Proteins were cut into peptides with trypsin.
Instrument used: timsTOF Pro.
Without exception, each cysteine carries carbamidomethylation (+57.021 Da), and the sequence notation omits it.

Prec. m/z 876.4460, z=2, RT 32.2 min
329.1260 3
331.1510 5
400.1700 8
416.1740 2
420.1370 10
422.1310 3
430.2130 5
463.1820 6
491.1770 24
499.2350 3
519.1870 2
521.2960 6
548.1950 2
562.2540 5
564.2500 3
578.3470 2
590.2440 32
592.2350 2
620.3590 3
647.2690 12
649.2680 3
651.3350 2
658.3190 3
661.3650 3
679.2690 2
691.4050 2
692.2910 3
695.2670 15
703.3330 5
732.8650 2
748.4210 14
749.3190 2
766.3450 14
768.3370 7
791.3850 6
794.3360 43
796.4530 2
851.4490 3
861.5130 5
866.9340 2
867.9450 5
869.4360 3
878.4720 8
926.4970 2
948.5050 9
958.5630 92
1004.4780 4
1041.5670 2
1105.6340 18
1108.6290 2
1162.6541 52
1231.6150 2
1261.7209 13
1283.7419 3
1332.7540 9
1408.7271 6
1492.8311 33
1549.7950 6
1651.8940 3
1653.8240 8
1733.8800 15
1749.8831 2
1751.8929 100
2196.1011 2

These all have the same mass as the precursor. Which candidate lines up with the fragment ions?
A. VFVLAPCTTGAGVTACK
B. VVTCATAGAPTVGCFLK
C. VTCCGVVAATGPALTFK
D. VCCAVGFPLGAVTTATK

Select D (VCCAVGFPLGAVTTATK).

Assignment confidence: 99%
Marked peaks:
m/z 1751.8929: parent
m/z 958.5630: y10
m/z 1162.6541: y12
m/z 794.3360: b7
m/z 590.2440: b5
m/z 491.1770: b4
m/z 1105.6340: y11
m/z 748.4210: y8
m/z 766.3450: a7
m/z 1261.7209: y13
m/z 647.2690: b6
m/z 420.1370: b3
m/z 1332.7540: y14
m/z 521.2960: y5
m/z 463.1820: a4
m/z 867.9450: parent-NH3²⁺
m/z 861.5130: y9
m/z 562.2540: a5
m/z 1004.4780: b9
m/z 620.3590: y6
m/z 691.4050: y7
m/z 1231.6150: b12